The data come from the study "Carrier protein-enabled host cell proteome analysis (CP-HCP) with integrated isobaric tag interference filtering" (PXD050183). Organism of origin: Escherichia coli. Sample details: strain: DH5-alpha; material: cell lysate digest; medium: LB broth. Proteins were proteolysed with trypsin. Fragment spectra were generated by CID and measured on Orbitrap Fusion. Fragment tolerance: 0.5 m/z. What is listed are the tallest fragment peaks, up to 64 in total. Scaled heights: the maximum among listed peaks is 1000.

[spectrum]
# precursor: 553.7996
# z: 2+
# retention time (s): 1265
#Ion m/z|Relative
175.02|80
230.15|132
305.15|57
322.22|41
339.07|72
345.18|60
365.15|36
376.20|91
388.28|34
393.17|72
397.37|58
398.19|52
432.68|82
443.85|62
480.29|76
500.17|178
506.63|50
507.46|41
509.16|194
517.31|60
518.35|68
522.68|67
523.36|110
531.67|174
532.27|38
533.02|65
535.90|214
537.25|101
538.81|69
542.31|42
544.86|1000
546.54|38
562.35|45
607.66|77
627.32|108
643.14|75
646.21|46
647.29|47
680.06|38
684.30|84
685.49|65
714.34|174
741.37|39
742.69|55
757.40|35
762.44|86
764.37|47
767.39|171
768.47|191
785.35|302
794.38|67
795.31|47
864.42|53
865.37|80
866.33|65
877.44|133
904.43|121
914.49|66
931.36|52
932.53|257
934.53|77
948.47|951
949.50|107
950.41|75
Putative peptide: (tmt)-YSFGTFR [near certain]
Chemical formula: C50[13C]4H76N11[15N]O13 | Monoisotopic mass: 1105.5759 Da | Intensity explained: 35% | Cleavages seen: 4 of 6 | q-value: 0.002 | Neutral mass: 1105.585 Da | Order taken from the database: S2-G4
Fragment annotation: 175.02 (y1) | 322.22 (y2) | 365.15 (a1) | 393.17 (b1) | 544.86 (precursor-H2O²⁺) | 627.32 (y5 or b3) | 684.30 (b4) | 714.34 (y6) | 757.40 (a5) | 767.39 (b5-H2O) | 785.35 (b5) | 904.43 (a6) | 914.49 (b6-H2O) | 932.53 (b6)